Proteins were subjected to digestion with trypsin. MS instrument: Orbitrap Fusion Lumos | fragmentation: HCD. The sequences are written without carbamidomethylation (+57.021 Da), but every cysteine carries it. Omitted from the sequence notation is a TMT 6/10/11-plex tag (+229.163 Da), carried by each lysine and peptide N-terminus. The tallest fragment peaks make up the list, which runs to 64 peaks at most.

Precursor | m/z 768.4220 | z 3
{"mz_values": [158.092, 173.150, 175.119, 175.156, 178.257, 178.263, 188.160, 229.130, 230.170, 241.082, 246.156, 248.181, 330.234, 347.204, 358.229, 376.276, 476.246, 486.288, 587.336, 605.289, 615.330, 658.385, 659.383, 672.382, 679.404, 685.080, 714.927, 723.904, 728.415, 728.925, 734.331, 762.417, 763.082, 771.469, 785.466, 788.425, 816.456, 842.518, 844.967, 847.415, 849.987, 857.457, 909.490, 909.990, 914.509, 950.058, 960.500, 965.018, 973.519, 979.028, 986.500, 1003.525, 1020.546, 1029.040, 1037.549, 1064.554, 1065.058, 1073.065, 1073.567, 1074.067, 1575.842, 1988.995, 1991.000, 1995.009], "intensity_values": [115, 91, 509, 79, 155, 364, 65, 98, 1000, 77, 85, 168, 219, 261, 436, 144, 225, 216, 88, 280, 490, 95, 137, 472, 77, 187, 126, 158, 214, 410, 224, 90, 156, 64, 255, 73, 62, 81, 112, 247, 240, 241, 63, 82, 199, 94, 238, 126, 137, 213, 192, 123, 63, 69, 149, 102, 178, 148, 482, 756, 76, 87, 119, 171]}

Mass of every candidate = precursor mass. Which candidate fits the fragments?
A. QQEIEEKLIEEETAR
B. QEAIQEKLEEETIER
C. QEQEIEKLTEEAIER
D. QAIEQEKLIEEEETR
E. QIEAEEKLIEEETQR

A, that is, QQEIEEKLIEEETAR.

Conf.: very high
Peak annotations: 158.092 (y1-17); 175.119 (y1); 229.130 (y2-17); 230.170 (intact tag); 246.156 (y2); 330.234 (a1); 347.204 (y3); 358.229 (b1); 476.246 (y4); 486.288 (b2); 587.336 (a3); 605.289 (y5); 615.330 (b3); 659.383 (y9^2); 672.382 (b7^2); 723.904 (y10^2); 728.415 (b4); 728.925 (b8^2); 734.331 (y6); 762.417 (precursor-18^3); 785.466 (b9^2); 788.425 (y11^2); 844.967 (y12^2); 847.415 (y7); 849.987 (b10^2); 857.457 (b5); 909.490 (y13^2); 909.990 (y13^2+i); 914.509 (b11^2); 960.500 (y8); 973.519 (y14^2); 979.028 (b12^2); 986.500 (b6); 1020.546 (b13-18^2); 1575.842 (y11)